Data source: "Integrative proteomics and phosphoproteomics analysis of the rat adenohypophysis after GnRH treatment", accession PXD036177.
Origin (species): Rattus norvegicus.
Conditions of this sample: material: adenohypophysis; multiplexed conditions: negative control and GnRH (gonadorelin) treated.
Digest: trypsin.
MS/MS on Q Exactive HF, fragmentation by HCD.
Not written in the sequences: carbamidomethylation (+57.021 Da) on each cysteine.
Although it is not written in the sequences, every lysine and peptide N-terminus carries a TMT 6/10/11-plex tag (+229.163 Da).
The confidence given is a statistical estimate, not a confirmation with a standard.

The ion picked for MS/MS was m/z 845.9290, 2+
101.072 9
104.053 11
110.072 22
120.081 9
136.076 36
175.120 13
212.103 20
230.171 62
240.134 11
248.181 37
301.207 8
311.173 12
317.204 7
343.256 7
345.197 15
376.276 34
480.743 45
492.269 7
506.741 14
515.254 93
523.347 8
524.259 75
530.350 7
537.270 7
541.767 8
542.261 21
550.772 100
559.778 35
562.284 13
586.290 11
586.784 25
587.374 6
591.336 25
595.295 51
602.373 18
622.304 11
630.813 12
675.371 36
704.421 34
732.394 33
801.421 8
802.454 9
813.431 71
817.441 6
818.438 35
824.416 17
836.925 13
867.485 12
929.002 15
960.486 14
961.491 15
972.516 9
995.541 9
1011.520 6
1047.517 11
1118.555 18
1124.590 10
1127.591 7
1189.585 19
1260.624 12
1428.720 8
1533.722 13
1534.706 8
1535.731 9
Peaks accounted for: immonium M 104.053 | immonium F 120.081 | tag ion 230.171 | a1 317.204 | b1 345.197 | y1 376.276 | b3-H2O 515.254 | y2 523.347 | p-H2O++ 836.925 | y6 1011.520
Peptide candidates:
- DMGFTEEEFK	90%
Chemical formula: C70[13C]8H117N13[15N]2O24S
Precursor error: +6.4 ppm
Explained intensity: 19%
Taxon: Rattus norvegicus
Observed mass: 1689.843 Da
Order not shown by the fragments: M2-F4, T5-E8